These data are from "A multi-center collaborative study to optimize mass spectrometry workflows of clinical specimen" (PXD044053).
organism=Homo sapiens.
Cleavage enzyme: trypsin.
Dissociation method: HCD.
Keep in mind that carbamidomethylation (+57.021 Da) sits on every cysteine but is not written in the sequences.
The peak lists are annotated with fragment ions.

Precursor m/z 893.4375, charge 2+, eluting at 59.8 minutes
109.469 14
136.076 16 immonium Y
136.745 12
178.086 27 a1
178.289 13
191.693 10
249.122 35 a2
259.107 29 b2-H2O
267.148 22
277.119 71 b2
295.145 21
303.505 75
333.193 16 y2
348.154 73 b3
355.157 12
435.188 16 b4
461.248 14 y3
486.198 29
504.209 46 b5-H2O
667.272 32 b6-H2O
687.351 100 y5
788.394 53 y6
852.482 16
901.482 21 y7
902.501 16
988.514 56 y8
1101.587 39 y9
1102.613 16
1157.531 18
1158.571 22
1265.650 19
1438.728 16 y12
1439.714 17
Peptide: (ac)-YAASSYLSLTPEQWK - probable
Modified residues: acetylation on the N-terminus | Theoretical neutral mass: 1784.8621 Da | Precursor mass error: -0.9 ppm | Stretches of unproven order: Y1-A2, S5-Y6, P11-E12, W14-K15